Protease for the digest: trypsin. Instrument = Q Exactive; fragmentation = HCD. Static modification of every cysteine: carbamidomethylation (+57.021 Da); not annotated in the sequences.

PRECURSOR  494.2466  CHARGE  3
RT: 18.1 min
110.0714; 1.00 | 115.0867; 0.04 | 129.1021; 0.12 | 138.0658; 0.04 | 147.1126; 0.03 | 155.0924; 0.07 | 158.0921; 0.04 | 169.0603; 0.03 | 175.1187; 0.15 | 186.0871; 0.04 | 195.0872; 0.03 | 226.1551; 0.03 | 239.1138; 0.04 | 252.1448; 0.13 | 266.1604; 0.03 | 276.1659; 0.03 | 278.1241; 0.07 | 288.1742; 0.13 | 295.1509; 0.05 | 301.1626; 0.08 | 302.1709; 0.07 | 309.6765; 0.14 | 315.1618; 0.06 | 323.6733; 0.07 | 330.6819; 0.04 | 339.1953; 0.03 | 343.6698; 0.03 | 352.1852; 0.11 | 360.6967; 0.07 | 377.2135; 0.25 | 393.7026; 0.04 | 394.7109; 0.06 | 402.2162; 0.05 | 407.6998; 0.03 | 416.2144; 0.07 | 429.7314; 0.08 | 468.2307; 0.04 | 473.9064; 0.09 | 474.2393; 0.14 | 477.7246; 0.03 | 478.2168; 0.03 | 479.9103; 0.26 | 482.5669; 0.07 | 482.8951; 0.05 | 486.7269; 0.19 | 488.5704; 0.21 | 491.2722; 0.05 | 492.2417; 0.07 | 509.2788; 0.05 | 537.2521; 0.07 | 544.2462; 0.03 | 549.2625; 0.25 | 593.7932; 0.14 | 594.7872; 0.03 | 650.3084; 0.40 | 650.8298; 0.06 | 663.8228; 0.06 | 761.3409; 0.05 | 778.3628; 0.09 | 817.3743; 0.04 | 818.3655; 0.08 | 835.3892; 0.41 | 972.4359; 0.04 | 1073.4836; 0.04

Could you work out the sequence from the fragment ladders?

Precursor record: m/z 494.2466 | charge 3+ | neutral mass 1479.718 Da.

y series, read from the C-terminus, beginning at water plus a proton (19.018):
y1 175.1187: +156.1009 = R
y2 276.1659: +101.0472 = T
y3 377.2135: +101.0476 = T
y4 492.2417: +115.0282 = D
y5 549.2625: +57.0208 = G
y6 650.3084: +101.0459 = T
y7 778.3628: +128.0544 = Q
y8 835.3892: +57.0264 = G
From the last y ion to the whole peptide (MH+): 645.34 = a gap of unknown composition

b series, N-terminal end first, starting from the mass of a proton (1.007):
b2 295.1509: +294.1436 = a mass that would fit F + F
b4 509.2788: +214.1279 = a mass that would fit L/I + T

Across the two ladders, b 509.2788 to the complement of y 835.3892: 137.06 = H

Sequence with mass gaps: [294.1436 Da][214.1279 Da]HGQTGDTTR.

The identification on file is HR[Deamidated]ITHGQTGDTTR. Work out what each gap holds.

The gap of 294.1436 is HR[Deamidated], calculated 294.144.
The gap of 214.1279 is IT, calculated 214.132.
Whole peptide: calculated 1479.718 Da, measured 1479.718.

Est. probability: 90%
Fragment annotation: {"y(1)": 175.1187, "y(2)": 276.1659, "y(3)": 377.2135, "y(4)": 492.2417, "y(5)": 549.2625, "y(6)": 650.3084, "y(7)": 778.3628, "y(8)": 835.3892, "y(9) 2+": 486.7269, "y(10) 2+": 537.2521, "y(11) 2+": 593.7932, "b(2)": 295.1509, "b(4)": 509.2788, "b(5) 2+": 323.6733, "b(6) 2+": 352.1852, "b(7) 2+": 416.2144, "y(1)-NH3": 158.0921, "y(7)-NH3": 761.3409, "y(8)-H2O": 817.3743, "y(8)-NH3": 818.3655, "y(9)-H2O 2+": 477.7246, "y(9)-NH3 2+": 478.2168, "y(12)-NH3 2+": 663.8228, "b(2)-NH3": 278.1241, "b(4)-H2O": 491.2722, "b(5)-NH3 2+": 315.1618, "b(6)-NH3 2+": 343.6698, "b(7)-NH3 2+": 407.6998, "b(10)-NH3 2+": 544.2462, "parent-NH3 3+": 488.5704, "int GQ": 186.0871, "int HG": 195.0872, "int TH": 239.1138, "imm(H)": 110.0714}